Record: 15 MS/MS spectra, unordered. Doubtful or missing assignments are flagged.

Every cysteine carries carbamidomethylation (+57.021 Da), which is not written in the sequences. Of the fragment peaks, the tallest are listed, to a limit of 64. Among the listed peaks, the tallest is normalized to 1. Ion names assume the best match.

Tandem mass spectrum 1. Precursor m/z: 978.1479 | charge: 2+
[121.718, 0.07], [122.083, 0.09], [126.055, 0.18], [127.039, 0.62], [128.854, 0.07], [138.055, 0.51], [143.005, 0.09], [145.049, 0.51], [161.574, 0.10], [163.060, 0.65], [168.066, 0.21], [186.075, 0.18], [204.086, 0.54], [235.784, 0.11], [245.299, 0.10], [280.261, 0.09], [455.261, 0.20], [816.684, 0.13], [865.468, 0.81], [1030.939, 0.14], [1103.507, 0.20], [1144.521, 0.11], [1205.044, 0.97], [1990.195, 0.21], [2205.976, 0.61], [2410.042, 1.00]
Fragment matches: nothing assigned
Suggested sequence: no peptide assigned

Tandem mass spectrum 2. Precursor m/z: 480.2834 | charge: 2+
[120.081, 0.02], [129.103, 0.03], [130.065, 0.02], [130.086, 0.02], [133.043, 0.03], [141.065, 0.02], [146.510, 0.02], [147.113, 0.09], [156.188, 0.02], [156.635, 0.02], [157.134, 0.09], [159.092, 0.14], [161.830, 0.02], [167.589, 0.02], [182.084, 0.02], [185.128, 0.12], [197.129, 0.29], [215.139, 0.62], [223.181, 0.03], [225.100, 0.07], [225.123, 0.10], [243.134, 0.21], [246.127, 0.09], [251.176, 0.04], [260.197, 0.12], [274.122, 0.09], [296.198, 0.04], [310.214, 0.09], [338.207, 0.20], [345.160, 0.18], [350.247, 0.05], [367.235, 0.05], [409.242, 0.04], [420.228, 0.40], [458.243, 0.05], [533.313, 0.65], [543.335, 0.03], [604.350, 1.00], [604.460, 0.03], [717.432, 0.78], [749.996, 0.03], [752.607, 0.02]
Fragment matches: {"y1 +K": 147.113, "y2 +L": 260.197, "y3 +C": 420.228, "y4 +L": 533.313, "y5 +A": 604.350, "y6 +L": 717.432, "b2 +EL": 243.134, "y1-H2O": 129.103, "y1-NH3": 130.086, "b2-H2O": 225.123, "b3-H2O": 338.207, "b4-H2O": 409.242, "a2": 215.139, "internal-LA-CO": 157.134, "internal-LA": 185.128, "internal-LC-CO": 246.127, "internal-LC": 274.122, "internal-ALC": 345.160, "internal-LALC": 458.243, "immonium C(cam)": 133.043}
Suggested sequence: ELLALCLK
Reliability: probable, 95%
Competing matches: none
Modified residues: only the fixed ones; Intensity explained: 82%; Cleavages seen: 6 of 7

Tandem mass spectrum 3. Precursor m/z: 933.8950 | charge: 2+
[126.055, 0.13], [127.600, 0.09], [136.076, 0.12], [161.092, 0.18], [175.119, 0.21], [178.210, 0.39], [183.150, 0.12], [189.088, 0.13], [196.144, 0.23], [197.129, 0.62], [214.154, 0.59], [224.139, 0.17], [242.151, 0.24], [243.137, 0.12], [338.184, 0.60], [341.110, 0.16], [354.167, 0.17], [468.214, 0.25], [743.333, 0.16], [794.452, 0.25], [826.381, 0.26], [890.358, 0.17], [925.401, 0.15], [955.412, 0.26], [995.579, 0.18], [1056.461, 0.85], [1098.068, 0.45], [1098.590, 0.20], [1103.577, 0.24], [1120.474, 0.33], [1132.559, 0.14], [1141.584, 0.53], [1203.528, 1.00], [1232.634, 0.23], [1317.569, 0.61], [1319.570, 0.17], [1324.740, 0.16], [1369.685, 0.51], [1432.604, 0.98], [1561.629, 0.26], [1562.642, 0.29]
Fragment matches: nothing assigned
Suggested sequence: no peptide assigned

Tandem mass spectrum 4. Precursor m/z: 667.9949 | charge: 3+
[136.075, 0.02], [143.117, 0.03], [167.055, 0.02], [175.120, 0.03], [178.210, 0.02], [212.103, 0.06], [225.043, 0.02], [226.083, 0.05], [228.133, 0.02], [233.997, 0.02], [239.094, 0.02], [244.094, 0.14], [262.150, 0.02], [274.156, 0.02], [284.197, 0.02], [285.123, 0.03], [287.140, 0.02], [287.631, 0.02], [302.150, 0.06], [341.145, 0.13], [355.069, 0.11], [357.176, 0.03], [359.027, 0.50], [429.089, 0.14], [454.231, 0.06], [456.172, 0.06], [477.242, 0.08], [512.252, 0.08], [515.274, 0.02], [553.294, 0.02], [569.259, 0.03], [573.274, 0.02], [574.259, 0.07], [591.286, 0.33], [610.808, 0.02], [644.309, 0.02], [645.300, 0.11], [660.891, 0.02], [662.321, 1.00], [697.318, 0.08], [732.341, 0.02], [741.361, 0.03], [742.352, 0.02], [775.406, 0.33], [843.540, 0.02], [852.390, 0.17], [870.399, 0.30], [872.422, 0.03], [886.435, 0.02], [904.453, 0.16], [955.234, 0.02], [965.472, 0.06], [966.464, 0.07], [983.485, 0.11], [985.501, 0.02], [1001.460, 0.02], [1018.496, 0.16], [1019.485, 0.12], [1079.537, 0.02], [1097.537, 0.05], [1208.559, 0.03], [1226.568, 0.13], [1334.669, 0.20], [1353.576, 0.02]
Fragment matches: nothing assigned
Suggested sequence: unknown

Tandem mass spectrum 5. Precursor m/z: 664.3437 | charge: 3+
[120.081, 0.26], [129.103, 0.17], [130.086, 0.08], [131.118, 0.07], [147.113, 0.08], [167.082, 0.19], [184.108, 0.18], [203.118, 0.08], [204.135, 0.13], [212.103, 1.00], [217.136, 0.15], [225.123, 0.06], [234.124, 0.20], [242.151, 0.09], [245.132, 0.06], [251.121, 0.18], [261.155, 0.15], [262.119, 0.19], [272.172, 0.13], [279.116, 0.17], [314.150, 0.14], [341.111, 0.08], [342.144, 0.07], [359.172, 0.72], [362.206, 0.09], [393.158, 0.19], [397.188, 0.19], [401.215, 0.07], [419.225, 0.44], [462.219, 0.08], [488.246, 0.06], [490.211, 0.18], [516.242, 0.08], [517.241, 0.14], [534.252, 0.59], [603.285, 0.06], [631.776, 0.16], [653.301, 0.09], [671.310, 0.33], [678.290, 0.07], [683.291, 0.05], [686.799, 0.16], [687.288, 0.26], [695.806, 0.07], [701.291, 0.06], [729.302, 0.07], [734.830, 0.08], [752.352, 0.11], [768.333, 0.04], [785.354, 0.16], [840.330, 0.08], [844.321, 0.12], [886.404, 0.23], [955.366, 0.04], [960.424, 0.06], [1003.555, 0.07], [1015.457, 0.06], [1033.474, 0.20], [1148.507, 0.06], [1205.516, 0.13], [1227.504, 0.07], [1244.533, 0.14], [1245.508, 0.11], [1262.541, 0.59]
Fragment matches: nothing assigned
Suggested sequence: unassigned

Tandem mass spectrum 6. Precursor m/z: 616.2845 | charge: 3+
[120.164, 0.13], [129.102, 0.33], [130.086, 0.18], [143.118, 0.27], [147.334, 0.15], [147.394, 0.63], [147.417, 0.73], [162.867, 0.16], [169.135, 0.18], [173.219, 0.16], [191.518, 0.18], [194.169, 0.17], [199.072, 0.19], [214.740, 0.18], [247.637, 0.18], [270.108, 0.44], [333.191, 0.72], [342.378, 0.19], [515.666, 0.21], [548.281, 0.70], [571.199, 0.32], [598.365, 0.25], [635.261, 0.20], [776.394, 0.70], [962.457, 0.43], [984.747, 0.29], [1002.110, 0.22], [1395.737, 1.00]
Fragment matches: nothing assigned
Suggested sequence: unidentified

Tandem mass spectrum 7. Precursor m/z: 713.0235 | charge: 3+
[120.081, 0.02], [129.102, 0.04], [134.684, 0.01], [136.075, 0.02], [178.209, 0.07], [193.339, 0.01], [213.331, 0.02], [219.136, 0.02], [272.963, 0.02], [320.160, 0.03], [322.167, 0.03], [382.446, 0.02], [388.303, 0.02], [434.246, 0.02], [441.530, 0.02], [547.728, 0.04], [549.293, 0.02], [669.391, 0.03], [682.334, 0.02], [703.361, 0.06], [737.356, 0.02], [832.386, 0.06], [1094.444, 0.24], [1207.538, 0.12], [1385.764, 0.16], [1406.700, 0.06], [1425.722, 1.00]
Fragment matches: nothing assigned
Suggested sequence: unidentified

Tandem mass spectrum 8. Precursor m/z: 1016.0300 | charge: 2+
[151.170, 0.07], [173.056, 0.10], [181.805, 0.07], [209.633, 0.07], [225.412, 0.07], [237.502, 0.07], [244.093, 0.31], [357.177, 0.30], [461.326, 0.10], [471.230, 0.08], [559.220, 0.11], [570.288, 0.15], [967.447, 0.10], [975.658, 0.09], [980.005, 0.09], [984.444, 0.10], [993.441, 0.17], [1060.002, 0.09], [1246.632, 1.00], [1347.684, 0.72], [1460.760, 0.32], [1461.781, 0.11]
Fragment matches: {"y12": 1347.684, "b2 +NE": 244.093, "b3 +L": 357.177}
Suggested sequence: NELKQALMETSDLAQLAR
Reliability: possible, 60%
Competing matches: none

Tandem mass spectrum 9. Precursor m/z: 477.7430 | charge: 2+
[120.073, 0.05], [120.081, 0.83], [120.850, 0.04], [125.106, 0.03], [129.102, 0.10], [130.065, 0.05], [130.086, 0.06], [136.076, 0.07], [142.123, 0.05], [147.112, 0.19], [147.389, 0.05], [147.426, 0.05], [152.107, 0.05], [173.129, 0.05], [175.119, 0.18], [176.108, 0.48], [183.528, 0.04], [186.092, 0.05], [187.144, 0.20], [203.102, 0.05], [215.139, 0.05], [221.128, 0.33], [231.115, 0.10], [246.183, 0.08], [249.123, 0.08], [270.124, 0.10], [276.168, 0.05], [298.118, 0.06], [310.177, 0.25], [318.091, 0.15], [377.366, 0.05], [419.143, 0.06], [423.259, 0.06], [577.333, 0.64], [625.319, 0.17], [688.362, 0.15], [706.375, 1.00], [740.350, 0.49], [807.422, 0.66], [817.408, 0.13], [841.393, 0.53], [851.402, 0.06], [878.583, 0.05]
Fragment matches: {"y1 +K": 147.112, "y2 +Y": 310.177, "y3 +I": 423.259, "y5 +SD": 625.319, "y6 +D": 740.350, "y7 +T": 841.393, "b2 +LT": 215.139, "y1-H2O": 129.102, "y1-NH3": 130.086, "a2": 187.144, "internal-DSD": 318.091, "internal-TDSD": 419.143, "immonium Y": 136.076}
Suggested sequence: LTDSDIYK
Reliability: probable, 95%
Competing matches: none
Modified residues: none; Intensity explained: 30%; Cleavages seen: 6 of 7

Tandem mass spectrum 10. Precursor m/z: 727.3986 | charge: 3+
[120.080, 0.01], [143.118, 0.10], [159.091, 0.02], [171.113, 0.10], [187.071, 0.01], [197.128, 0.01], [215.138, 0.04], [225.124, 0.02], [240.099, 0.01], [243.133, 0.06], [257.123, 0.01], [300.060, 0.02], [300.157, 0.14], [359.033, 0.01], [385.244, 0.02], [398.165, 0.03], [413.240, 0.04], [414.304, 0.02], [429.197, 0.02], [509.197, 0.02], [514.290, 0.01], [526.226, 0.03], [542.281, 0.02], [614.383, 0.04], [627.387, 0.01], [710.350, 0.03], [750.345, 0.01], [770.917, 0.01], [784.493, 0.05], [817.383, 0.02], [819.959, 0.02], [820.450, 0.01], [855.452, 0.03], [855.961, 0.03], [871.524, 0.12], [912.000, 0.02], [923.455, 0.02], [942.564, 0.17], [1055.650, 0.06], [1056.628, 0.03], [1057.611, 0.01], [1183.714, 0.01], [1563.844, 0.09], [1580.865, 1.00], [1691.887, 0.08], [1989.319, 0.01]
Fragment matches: nothing assigned
Suggested sequence: unidentified

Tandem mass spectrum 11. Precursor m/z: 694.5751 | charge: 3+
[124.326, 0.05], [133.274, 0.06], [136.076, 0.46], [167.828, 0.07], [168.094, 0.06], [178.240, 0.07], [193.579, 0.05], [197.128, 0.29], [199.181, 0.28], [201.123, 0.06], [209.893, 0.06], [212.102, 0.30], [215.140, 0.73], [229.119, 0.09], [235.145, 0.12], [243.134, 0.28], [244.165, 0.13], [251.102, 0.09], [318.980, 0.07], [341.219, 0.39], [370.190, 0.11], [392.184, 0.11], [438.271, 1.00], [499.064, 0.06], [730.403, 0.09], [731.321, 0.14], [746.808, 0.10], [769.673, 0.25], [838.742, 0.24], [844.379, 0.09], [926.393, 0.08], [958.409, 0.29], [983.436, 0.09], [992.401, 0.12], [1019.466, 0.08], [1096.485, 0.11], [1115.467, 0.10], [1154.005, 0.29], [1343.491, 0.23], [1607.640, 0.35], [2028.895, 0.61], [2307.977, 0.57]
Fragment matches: nothing assigned
Suggested sequence: no confident match

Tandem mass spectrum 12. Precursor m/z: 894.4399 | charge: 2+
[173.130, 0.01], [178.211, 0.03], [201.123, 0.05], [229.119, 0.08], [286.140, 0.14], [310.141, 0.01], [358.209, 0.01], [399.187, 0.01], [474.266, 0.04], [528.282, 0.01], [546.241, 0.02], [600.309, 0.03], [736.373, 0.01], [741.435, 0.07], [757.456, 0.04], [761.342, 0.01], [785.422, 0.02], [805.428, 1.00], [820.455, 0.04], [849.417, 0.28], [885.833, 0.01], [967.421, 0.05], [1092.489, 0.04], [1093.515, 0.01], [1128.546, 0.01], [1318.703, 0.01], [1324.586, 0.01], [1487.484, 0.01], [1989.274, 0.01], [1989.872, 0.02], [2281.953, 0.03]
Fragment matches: nothing assigned
Suggested sequence: not identified

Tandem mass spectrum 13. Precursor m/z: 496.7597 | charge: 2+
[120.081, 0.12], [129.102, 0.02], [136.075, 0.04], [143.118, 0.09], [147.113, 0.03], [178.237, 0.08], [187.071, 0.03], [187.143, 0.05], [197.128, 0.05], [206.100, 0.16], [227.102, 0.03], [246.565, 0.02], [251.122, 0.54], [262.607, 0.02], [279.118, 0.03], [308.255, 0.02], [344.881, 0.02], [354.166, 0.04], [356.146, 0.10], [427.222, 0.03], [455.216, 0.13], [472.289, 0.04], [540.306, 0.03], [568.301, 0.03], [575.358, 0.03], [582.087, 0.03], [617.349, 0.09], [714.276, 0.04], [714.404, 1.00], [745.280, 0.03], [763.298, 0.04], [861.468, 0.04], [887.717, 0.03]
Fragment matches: {"y1 +K": 147.113, "y5": 617.349, "y6 +P": 714.404, "y7 +F": 861.468, "b2 +MF": 279.118, "y1-H2O": 129.102, "a2": 251.122, "internal-PE": 227.102, "internal-PEE": 356.146, "internal-PEEV": 455.216, "immonium F": 120.081}
Suggested sequence: MFPEEVLK
Reliability: possible, 55%
Competing matches: none

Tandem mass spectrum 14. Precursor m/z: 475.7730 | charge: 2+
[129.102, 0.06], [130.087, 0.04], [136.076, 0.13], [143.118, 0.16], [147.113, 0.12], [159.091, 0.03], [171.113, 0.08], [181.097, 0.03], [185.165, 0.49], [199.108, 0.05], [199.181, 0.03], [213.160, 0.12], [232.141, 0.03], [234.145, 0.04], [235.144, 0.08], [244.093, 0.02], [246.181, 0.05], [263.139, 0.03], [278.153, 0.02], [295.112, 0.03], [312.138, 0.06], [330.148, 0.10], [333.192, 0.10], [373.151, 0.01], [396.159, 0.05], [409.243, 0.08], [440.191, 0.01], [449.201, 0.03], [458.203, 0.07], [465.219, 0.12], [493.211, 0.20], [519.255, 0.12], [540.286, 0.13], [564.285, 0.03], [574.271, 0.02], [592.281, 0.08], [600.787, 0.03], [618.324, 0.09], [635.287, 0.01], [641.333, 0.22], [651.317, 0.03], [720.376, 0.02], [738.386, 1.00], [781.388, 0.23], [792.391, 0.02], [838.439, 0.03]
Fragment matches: {"y1 +K": 147.113, "y2 +V": 246.181, "y3 +Y": 409.243, "y4 +M": 540.286, "y5 +T": 641.333, "y6 +P": 738.386, "b2 +IV": 213.160, "y1-H2O": 129.102, "y1-NH3": 130.087, "y6-H2O": 720.376, "a2": 185.165, "internal-PT-CO": 171.113, "internal-PT-H2O": 181.097, "internal-PT": 199.108, "internal-YV-CO": 235.144, "internal-YV": 263.139, "internal-MY": 295.112, "internal-PTM-H2O": 312.138, "internal-PTM": 330.148, "internal-TMY": 396.159, "internal-PTMY": 493.211, "internal-PTMYV": 592.281, "immonium Y": 136.076}
Suggested sequence: IVPTMYVK
Reliability: confident, 98%
Competing matches: none
Modified residues: none; Intensity explained: 72%; Cleavages seen: 6 of 7

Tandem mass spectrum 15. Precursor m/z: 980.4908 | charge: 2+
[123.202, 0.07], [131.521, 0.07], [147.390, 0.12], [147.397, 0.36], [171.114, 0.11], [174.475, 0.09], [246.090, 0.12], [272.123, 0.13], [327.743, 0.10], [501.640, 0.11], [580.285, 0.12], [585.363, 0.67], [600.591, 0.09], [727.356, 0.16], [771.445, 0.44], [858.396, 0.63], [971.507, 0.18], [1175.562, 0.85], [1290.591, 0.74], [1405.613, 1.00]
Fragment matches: {"y5": 585.363, "y6 +W": 771.445, "b2 +MN": 246.090}
Suggested sequence: MNTEAEALETVWPEVIK
Reliability: possible, 60%
Competing matches: none

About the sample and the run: Species in the dataset: Spodoptera frugiperda and Trichoplusia ni. The digestion used trypsin. Charge deconvolution was applied to those fragments whose charge was readable.